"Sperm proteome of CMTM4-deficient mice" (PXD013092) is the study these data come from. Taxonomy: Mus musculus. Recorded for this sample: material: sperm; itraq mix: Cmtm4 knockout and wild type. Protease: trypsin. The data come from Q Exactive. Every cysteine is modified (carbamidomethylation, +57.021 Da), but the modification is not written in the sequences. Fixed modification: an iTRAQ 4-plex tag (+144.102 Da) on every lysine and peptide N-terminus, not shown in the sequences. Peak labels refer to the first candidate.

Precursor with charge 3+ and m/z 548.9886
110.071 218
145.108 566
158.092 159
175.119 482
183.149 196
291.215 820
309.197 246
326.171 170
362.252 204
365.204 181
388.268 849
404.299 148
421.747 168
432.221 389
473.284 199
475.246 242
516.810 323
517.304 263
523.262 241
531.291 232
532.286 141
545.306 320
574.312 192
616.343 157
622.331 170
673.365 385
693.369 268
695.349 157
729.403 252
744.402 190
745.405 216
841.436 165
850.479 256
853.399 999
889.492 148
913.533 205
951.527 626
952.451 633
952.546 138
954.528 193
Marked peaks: 291.215 is y1 +K, 362.252 is y2 +A, 729.403 is b5, 365.204 is b5²⁺, 421.747 is b6²⁺ +L, 473.284 is y3-NH3, 145.108 is tag ion
Proposed peptides: {"RVAEELALEQAK": "probable, 90%"}
Modified residues: only the fixed ones
Molecular formula: C66[13C]6H125N19[15N]2O22
Explained intensity: 20%
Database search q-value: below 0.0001
Observed mass: 1643.944 Da